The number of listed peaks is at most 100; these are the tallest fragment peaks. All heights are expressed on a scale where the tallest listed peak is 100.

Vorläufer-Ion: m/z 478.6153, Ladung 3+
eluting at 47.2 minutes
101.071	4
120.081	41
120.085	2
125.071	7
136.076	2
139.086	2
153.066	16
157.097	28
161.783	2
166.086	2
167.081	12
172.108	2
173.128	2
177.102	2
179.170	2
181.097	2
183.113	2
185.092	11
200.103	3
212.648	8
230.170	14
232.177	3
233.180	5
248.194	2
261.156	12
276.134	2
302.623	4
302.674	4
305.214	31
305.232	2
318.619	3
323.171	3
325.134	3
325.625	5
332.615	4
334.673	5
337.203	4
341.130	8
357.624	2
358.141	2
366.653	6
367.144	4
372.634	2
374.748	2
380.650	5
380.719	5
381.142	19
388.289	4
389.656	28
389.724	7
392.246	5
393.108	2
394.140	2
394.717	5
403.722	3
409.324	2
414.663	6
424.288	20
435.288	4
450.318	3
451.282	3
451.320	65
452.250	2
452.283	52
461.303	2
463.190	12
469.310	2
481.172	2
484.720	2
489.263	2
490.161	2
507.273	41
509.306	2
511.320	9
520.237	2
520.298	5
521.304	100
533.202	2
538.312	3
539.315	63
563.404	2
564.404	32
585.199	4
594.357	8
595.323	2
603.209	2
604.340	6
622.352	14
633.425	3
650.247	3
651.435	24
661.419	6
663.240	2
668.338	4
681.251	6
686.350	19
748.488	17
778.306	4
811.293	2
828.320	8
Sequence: [TMTpro]-FSM[Oxidation]PSLK[TMTpro] - confident, 99%
Formula: C53[13C]14H110N10[15N]4O17S
Theoretical neutral mass: 1432.8245 Da
Explained intensity: 58%
Bond coverage: 6 of 6
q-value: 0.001
From protein: Neuroblast differentiation-associated protein AHNAK (AHNAK, Q09666)
Taxon: Homo sapiens
Observed mass: 1432.824 Da
Residues whose order the peaks leave open: none
Peak identities: 451.320 (y1); 564.404 (y2); 651.435 (y3); 748.488 (y4); 374.748 (y4^2+); 452.283 (b1); 539.315 (b2); 686.350 (b3); 633.425 (y3-18); 521.304 (b2-18); 622.352 (b3-64); 668.338 (b3-18); 424.288 (a1); 511.320 (a2); 157.097 (internal PS-28); 167.081 (internal PS-18); 185.092 (internal PS); 120.081 (imm(F)); 305.214 (tag ion)

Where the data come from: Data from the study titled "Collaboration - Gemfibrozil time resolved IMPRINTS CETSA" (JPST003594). Organism: Homo sapiens. The sample: strain: PC3; fraction: 17. The peptides come from proteins digested with trypsin. Fragmentation by HCD; spectra measured on Q Exactive.